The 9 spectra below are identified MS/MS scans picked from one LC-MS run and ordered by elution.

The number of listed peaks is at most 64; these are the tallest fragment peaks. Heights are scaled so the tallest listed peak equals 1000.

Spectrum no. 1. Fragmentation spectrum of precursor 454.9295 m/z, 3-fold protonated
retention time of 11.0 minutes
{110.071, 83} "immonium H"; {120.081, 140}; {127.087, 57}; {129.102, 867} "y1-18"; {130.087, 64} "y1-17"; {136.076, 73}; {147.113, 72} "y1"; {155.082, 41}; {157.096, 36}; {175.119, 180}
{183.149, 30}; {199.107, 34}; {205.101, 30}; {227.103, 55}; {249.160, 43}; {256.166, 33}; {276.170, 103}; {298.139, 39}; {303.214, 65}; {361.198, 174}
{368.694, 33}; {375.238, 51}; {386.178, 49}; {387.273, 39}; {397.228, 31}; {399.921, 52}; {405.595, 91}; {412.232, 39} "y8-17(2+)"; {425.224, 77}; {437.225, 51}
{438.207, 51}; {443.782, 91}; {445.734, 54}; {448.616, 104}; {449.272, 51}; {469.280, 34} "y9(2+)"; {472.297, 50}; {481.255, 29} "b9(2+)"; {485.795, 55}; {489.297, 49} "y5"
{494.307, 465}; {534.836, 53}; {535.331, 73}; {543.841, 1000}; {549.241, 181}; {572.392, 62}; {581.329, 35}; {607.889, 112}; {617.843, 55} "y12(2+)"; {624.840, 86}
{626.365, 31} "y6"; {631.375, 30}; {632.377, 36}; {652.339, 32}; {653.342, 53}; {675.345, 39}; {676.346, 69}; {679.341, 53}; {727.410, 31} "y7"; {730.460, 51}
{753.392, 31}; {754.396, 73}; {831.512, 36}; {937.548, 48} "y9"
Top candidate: KPEAPLTHSLAAK
How sure: 90%
PTMs: none
From protein: Glycoside hydrolase family 95 (Amuc_0186, B2UM81)

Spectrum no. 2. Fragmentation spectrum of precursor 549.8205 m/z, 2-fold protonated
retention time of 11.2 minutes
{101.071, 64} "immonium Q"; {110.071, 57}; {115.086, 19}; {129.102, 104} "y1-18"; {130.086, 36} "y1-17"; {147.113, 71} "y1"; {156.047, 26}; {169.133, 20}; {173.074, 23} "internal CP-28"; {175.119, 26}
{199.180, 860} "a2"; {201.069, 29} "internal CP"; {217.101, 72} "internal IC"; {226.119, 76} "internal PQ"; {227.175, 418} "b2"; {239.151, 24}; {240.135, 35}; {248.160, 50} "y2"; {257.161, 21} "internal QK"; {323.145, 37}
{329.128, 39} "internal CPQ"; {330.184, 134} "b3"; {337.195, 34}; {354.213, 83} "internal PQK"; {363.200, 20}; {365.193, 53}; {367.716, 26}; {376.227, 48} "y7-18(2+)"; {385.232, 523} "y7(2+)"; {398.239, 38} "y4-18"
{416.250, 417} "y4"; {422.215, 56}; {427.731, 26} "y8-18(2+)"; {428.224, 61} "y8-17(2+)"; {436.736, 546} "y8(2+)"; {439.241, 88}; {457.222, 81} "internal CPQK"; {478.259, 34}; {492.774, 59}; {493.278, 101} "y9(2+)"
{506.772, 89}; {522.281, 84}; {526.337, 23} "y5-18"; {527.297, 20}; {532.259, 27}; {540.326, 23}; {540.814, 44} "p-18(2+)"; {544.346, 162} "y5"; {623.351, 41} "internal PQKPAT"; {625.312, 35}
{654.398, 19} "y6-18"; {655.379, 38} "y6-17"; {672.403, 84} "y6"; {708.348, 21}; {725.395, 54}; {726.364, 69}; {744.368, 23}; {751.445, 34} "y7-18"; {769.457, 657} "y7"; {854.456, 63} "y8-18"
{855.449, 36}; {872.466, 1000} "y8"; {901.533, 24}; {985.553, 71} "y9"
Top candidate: LICPQKPATK
How sure: 99%
PTMs: none
From protein: beta-N-acetylhexosaminidase (Amuc_1032, B2UQX3)

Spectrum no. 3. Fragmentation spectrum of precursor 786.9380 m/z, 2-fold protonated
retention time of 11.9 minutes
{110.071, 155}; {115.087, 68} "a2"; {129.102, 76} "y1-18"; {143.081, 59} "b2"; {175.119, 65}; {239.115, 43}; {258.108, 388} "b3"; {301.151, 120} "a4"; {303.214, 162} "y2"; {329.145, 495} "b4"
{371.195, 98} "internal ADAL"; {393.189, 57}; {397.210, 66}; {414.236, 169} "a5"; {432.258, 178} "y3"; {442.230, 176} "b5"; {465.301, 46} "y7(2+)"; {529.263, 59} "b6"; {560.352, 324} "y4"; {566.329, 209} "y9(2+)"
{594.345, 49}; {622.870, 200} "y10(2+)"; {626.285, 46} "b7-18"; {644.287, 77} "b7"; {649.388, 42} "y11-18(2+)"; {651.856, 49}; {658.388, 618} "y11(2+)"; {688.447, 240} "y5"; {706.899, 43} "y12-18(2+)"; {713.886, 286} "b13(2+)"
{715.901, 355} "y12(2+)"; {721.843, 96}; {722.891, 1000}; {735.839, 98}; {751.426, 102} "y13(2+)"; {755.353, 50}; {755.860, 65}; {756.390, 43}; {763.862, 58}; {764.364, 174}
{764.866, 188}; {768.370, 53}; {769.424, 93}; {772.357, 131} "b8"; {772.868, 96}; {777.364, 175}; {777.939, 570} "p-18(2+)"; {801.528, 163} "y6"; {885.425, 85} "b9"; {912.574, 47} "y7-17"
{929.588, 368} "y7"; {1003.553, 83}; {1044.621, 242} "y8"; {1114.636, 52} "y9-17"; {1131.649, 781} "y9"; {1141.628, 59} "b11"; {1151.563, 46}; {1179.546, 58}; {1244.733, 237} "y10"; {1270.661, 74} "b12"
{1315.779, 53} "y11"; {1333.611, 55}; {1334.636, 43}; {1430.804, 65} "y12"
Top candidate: AADALSDQLKKERK
How sure: 99%
PTMs: none
From protein: Thioredoxin domain (Amuc_0147, B2ULU7)

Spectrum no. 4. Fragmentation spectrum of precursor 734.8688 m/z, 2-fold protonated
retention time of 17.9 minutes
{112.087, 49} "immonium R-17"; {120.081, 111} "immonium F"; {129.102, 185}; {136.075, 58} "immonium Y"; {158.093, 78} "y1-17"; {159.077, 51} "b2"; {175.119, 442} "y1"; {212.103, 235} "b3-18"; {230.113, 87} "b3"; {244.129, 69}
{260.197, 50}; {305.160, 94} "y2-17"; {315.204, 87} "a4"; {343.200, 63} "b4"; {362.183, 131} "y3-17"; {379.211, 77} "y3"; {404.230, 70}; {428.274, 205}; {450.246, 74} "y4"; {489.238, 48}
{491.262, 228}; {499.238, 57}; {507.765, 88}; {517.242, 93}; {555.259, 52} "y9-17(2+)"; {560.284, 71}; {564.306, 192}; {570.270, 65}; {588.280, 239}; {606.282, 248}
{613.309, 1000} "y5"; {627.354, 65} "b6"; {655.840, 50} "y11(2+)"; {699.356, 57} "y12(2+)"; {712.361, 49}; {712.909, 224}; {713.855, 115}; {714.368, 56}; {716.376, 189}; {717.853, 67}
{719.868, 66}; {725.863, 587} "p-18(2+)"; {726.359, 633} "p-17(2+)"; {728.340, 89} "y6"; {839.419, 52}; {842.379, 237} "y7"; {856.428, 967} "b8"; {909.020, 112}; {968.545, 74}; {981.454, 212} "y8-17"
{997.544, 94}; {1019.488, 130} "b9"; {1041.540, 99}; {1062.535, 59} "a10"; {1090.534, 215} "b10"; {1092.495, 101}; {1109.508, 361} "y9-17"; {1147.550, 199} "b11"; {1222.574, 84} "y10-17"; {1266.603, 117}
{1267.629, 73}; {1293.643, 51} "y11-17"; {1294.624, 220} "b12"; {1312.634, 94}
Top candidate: ASAIQRNDYAGFR
How sure: 99%
PTMs: none
From protein: indole-3-glycerol-phosphate synthase (Amuc_0552, B2UP20)

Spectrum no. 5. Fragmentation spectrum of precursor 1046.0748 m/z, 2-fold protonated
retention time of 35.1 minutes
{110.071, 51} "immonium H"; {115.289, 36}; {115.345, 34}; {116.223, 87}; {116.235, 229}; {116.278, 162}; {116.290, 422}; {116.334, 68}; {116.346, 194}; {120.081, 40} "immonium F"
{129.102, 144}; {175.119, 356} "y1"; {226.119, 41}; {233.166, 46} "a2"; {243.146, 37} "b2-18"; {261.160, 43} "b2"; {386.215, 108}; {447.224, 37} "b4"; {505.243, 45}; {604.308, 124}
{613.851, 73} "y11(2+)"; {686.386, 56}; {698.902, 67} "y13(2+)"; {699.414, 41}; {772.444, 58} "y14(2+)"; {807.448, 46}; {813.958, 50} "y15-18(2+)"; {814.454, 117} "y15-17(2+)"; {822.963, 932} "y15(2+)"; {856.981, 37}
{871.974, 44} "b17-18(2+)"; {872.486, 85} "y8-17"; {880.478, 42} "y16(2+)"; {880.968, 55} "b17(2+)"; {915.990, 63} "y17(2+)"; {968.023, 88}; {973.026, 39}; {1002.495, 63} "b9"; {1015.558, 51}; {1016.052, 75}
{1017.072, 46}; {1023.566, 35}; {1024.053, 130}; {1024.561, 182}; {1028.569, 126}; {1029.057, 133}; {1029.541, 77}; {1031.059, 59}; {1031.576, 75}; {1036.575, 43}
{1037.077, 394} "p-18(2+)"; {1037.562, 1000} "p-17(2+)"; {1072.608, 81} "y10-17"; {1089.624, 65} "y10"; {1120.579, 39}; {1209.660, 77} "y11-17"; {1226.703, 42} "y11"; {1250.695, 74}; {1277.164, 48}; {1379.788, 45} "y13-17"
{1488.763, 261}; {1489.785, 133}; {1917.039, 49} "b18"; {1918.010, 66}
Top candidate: FLADTFGLHSLSTGSLLRR
How sure: 99%
PTMs: none
From protein: Adenylate kinase (adk, B2UQN1)
Further peaks fit a co-eluting peptide: NKFDVPATVLTIEYDPNR, 2+, precursor 1046.54. Ions: y3 386.215, b4 505.243, b5 604.308, y13 1488.763

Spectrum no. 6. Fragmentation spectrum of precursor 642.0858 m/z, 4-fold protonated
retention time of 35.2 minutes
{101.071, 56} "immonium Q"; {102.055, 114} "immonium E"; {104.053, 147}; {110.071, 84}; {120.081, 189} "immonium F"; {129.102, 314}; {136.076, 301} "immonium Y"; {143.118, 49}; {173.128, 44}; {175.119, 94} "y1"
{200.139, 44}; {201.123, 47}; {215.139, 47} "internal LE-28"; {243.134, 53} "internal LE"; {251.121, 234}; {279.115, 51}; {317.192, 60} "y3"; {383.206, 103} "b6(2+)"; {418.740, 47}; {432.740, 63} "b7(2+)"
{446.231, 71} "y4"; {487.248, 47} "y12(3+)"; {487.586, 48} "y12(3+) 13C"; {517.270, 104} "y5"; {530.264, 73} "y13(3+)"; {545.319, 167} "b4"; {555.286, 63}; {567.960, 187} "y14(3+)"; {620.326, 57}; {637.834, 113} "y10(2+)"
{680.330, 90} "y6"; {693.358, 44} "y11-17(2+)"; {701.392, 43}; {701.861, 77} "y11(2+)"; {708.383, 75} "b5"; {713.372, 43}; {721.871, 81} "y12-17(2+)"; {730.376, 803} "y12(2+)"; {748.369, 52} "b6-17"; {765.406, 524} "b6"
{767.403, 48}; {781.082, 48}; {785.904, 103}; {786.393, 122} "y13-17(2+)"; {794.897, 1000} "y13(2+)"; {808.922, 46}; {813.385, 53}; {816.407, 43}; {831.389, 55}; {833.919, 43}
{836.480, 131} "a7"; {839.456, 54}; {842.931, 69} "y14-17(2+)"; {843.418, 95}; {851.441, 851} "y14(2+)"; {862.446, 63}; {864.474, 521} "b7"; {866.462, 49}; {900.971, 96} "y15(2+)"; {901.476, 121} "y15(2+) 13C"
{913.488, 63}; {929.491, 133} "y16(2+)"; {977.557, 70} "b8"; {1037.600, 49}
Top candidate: LRFQYGVLEGQFRKYYAEAAR
How sure: 90%
PTMs: none
From protein: Small ribosomal subunit protein uS4 (rpsD, B2UNG3)

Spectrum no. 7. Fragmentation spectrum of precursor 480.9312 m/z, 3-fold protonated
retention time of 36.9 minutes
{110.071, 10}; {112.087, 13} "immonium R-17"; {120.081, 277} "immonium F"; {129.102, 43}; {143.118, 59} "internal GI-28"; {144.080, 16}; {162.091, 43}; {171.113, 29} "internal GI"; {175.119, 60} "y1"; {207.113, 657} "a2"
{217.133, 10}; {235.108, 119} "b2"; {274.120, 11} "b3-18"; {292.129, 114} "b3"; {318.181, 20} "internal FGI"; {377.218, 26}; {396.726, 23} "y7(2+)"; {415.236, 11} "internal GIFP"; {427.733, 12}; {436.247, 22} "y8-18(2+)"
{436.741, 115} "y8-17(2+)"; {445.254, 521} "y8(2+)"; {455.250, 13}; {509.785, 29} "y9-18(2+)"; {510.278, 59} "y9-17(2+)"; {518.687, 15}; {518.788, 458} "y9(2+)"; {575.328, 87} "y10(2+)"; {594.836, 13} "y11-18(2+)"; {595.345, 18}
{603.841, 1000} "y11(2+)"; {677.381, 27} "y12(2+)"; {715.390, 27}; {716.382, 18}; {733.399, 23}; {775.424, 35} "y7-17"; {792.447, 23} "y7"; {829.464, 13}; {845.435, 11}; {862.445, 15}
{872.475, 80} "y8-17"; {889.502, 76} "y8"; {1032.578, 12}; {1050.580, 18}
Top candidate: SFGIFPGSGLFRR
How sure: 99%
PTMs: none
From protein: RNA helicase (Amuc_0808, B2UQA6)

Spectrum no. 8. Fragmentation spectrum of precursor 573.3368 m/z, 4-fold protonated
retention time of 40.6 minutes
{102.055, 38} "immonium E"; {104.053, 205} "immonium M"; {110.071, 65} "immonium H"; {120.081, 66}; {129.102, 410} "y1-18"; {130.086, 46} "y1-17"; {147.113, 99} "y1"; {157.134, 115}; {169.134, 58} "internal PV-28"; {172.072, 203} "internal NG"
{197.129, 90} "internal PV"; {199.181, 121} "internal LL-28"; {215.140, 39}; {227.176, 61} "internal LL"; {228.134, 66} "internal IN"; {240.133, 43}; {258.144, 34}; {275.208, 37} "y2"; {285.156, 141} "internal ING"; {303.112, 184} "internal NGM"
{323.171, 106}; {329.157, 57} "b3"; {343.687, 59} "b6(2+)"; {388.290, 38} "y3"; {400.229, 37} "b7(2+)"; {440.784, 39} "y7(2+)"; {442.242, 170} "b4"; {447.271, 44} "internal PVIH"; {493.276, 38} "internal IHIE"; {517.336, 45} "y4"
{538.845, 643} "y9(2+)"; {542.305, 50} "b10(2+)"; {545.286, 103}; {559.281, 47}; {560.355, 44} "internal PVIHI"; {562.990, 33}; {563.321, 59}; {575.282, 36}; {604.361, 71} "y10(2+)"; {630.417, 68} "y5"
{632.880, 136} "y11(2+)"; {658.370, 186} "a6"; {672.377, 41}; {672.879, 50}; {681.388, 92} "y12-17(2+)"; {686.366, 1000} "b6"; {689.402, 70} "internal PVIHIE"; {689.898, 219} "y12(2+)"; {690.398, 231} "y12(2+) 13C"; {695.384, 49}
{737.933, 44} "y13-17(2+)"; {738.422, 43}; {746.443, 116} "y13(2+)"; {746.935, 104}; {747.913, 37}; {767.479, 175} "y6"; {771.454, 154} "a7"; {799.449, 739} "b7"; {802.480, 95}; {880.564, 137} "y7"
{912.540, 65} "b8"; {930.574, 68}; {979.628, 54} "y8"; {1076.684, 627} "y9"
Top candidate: RGDLMLLINGMPVIHIELKK
How sure: 99%
PTMs: none
From protein: Type I restriction enzyme endonuclease subunit (Amuc_1913, B2UNL0)

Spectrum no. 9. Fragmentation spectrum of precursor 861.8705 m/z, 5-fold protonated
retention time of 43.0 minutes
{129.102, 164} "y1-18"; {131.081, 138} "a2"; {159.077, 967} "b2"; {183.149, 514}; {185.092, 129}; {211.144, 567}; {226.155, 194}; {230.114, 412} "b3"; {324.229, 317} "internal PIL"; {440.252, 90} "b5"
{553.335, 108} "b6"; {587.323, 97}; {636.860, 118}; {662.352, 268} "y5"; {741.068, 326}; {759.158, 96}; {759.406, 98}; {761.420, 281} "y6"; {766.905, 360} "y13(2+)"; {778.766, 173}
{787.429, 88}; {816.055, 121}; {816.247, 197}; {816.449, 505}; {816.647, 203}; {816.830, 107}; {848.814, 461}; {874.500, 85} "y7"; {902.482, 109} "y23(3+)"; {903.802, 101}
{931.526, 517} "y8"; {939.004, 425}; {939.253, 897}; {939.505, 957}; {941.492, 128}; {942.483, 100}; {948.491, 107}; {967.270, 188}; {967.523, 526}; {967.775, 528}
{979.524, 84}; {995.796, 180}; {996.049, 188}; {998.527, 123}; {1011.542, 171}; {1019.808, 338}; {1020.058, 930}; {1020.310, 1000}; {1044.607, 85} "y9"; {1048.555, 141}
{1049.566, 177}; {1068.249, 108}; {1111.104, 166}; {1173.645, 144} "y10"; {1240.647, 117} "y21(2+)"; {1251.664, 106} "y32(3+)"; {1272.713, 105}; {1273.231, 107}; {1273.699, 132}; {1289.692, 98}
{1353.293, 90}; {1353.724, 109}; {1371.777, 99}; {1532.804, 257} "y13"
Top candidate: TGAPILPLFRTNYGVPKPDKNKEHVPFDEIGIVWESIK
How sure: 90%
PTMs: none
From protein: PA14 domain-containing protein (Amuc_1246, B2URI6)

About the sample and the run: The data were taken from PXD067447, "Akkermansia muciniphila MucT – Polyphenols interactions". The biological source of the sample is Akkermansia muciniphila ATCC BAA-835. Sample details: strain: MucT (ATCC BAA-835); material: cells; medium: basal medium; treatment: vehicle control; time: 21 h. Digestion: trypsin. Fragmentation by HCD; spectra measured on Orbitrap Exploris 480.